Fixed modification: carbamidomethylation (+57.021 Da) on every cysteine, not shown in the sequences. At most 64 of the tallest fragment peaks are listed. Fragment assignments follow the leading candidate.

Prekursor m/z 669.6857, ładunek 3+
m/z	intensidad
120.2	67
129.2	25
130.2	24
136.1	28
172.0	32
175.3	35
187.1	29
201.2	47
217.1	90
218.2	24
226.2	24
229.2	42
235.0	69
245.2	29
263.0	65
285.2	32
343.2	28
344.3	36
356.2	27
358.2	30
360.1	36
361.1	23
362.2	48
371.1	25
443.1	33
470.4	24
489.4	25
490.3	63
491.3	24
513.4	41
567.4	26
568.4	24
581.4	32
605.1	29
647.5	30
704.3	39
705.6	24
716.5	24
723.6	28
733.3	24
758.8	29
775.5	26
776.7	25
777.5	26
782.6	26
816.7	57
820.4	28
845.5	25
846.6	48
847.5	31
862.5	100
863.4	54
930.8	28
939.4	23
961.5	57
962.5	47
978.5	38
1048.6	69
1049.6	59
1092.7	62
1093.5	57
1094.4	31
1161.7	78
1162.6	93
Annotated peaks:
mz,ion
362.2,y4
490.3,y5
704.3,y7
775.5,y8
862.5,y9
961.5,y10
1048.6,y11
1161.7,y12
581.4,y12++
723.6,y15++
758.8,y16++
816.7,y17++
263.0,b2
733.3,b7
846.6,b8
129.2,y1-H2O
187.1,y2-NH3
358.2,b3-H2O
235.0,a2
930.8,y19++ or b19++
120.2,immonium F
847.5,b8 isotope
863.4,y9 isotope
Likeliest peptide: FDIDANGILSVSAVDKGTGK (99%)
Chemical formula: C87H143N23O31
Observed mass: 2006.035 Da
Order not shown by the fragments: F1-D2, N6-G7, V14-D15, G17-K20

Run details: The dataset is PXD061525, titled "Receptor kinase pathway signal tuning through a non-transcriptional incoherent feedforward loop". The sample analysed here came from Arabidopsis thaliana. Conditions of this sample: treatment: mock; material: seedlings; time: 2 h treatment; extract: anti-GFP immunoprecipitate, MAKR5 gel band 60-100 kDa. Digestion protease: trypsin. Mass spectrometer: Orbitrap Fusion. Low-resolution MS/MS; allow 0.5 m/z on fragment masses.